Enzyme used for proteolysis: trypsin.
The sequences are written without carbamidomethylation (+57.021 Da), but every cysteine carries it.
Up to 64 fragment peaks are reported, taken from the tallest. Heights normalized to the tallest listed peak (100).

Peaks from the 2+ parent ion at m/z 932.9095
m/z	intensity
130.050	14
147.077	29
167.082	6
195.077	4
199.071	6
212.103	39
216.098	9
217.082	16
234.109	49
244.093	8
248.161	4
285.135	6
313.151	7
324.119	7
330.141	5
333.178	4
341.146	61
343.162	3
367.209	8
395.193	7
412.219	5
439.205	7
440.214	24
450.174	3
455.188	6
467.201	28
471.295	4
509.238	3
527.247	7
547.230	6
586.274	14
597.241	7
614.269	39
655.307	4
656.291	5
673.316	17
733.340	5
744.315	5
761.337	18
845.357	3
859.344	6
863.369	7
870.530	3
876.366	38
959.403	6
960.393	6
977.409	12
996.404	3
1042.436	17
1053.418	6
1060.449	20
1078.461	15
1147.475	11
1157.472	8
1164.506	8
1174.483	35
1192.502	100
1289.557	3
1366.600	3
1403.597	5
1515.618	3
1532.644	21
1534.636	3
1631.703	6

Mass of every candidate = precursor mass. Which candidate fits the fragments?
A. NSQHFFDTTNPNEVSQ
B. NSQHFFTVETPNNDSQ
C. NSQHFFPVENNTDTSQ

Selected: A, NSQHFFDTTNPNEVSQ. Matched b and y ions by option: 16 for A, 7 for B and 7 for C.

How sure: 0.99
Fragment assignments: 130.050 y(1)-NH3, 147.077 y(1), 212.103 NP internal, 216.098 y(2)-H2O, 217.082 y(2)-NH3, 234.109 y(2), 244.093 NE internal, 285.135 HF internal, 313.151 TNP internal, 330.141 b(3), 333.178 y(3), 341.146 PNE internal, 343.162 NEV internal, 439.205 a(4), 440.214 PNEV internal, 450.174 b(4)-NH3, 455.188 NPNE internal, 467.201 b(4), 527.247 PNEVS internal, 547.230 HFFD internal, 586.274 a(5), 597.241 b(5)-NH3, 614.269 b(5), 655.307 y(6)-H2O, 656.291 y(6)-NH3, 673.316 y(6), 733.340 a(6), 744.315 b(6)-NH3, 761.337 b(6), 859.344 b(7)-NH3, 876.366 b(7), 959.403 b(8)-H2O, 960.393 b(8)-NH3, 977.409 b(8), 1060.449 b(9)-H2O, 1078.461 b(9), 1164.506 a(10), 1174.483 b(10)-H2O, 1192.502 b(10), 1289.557 b(11), 1403.597 b(12), 1515.618 b(13)-NH3, 1532.644 b(13), 1631.703 b(14)